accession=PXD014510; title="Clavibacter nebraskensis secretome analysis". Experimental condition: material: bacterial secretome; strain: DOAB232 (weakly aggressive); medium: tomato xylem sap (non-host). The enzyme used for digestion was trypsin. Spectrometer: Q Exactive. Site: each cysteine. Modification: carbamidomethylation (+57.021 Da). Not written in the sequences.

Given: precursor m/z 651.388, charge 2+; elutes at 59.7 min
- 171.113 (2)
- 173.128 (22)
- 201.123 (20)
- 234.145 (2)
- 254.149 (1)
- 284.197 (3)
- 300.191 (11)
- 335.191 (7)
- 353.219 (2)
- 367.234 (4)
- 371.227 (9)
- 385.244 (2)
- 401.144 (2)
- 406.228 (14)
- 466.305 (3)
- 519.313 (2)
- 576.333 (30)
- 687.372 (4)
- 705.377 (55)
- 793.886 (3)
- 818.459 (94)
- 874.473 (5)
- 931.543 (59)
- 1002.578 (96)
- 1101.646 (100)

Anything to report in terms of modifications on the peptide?
None.

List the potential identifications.
TVVALLEGIATSK (99%)

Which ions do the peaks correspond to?
234.145 -> y2, 335.191 -> y3, 406.228 -> y4, 519.313 -> y5, 576.333 -> y6, 705.377 -> y7, 818.459 -> y8, 931.543 -> y9, 1002.578 -> y10, 1101.646 -> y11, 201.123 -> b2, 300.191 -> b3, 371.227 -> b4, 687.372 -> y7-H2O, 353.219 -> b4-H2O, 466.305 -> b5-H2O, 173.128 -> a2, 171.113 -> int VA, 284.197 -> int VAL